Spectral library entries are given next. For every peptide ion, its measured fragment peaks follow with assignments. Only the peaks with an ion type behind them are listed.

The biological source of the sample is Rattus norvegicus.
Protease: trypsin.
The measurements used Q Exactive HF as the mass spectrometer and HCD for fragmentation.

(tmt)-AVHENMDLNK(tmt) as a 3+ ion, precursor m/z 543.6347
102.06;12% (imm(E))
110.07;69% (imm(H))
230.17;76% (tag ion)
269.17;41% (b3²⁺)
301.21;12% (b1)
333.69;38% (b4²⁺)
376.28;100% (y1)
390.71;89% (b5²⁺)
400.28;50% (b2)
456.23;13% (b6²⁺)
473.29;8% (y2-NH3)
490.32;75% (y2)
505.24;26% (b7-NH3²⁺)
509.33;9% (a3)
513.75;65% (b7²⁺)
537.34;36% (b3)
537.96;17% (prec-NH3³⁺)
603.40;44% (y3)
666.38;12% (b4)
718.43;51% (y4)
849.48;14% (y5)
How sure: 99%

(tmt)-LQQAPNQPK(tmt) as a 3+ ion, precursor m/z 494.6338
101.07;22% (imm(Q))
212.10;22% (int(PN))
230.17;57% (tag ion)
237.17;13% (y2²⁺)
340.16;12% (int(PNQ))
343.26;10% (b1)
376.28;100% (y1)
471.31;22% (b2)
473.33;91% (y2)
571.38;7% (a3)
584.36;11% (y3-NH3)
599.38;43% (b3)
642.41;16% (a4)
653.38;8% (b4-NH3)
670.41;50% (b4)
812.48;9% (y5)
How sure: 99%

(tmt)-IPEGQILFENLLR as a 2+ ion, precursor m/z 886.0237
120.08;3% (imm(F))
175.12;13% (y1)
230.17;61% (tag ion)
315.26;57% (a1)
343.26;100% (b1)
412.19;3% (int(PEGQ))
515.33;9% (y4)
525.27;2% (int(PEGQI))
569.35;5% (b3)
714.90;4% (y12²⁺)
754.43;4% (b5)
791.44;4% (y6)
867.52;5% (b6)
877.52;3% (prec-NH3²⁺)
904.53;6% (y7)
980.60;5% (b7)
1017.61;3% (y8)
1127.67;3% (b8)
1202.69;8% (y10)
1256.72;3% (b9)
1428.79;79% (y12)
How sure: 99%

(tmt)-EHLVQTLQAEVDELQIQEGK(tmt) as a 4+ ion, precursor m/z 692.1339
101.07;25% (imm(Q))
102.06;16% (imm(E))
110.07;20% (imm(H))
230.17;27% (tag ion)
242.15;26% (int(LQ))
245.08;20% (int(DE))
336.70;13% (y4-H2O²⁺)
344.15;11% (int(EVD))
376.28;45% (y1)
418.75;16% (b5²⁺)
433.30;85% (y2)
460.27;28% (b6-H2O²⁺)
469.27;15% (b6²⁺)
562.34;66% (y3)
589.84;41% (b8²⁺)
609.37;26% (b3)
625.36;37% (b9²⁺)
673.38;24% (y4-NH3)
689.88;50% (b10²⁺)
690.39;100% (y4)
708.43;23% (b4)
739.41;20% (b11²⁺)
796.93;40% (b12²⁺)
803.49;30% (y5)
836.49;14% (b5)
861.45;33% (b13²⁺)
937.52;12% (b6)
1050.61;15% (b7)
1178.68;11% (b8)
How sure: 98%

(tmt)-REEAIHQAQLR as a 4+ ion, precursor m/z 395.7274
101.07;21% (imm(Q))
110.07;100% (imm(H))
112.09;13% (imm(R-NH3))
158.09;17% (y1-NH3)
175.12;78% (y1)
230.17;30% (tag ion)
358.20;15% (b4²⁺)
391.47;12% (prec-NH3⁴⁺)
414.74;19% (b5²⁺)
483.28;13% (b6²⁺)
487.29;26% (y4)
598.33;12% (y5-NH3)
615.35;16% (y5)
How sure: 99%